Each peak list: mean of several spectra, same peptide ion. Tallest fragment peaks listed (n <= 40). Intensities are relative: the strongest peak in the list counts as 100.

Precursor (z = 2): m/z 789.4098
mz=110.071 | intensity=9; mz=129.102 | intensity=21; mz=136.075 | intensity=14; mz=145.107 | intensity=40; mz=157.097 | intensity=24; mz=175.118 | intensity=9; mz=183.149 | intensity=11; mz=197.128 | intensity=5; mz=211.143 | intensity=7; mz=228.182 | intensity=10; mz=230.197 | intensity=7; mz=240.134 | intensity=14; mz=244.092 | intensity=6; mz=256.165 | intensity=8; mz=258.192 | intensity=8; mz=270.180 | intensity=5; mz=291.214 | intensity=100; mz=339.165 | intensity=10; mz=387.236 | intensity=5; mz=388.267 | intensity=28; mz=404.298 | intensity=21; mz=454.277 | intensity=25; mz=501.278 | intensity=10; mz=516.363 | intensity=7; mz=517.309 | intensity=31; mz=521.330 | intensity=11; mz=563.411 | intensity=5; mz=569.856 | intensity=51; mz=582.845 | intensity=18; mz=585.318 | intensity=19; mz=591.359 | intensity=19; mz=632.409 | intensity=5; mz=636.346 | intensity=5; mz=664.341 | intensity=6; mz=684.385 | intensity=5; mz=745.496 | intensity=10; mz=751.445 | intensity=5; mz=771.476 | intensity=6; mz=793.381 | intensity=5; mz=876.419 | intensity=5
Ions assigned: y1 at 291.21; whole tag at 145.11; y2 at 454.28; y3 at 585.32; Y immonium at 136.08; b3 at 501.28; b1 at 258.19; a1 at 230.20; b4 at 664.34; b6-H2O at 876.42; a4 at 636.35; y4 at 684.39; b5 at 793.38; b2 at 387.24
Best match: [iTRAQ4plex]-IENYETVMYK[iTRAQ4plex]
Estimated probability: 0.99
Backbone bonds with an ion: 9 of 9
Order not shown by the fragments: none

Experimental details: Source species: Plasmodium falciparum. The peptide ions were fragmented by HCD.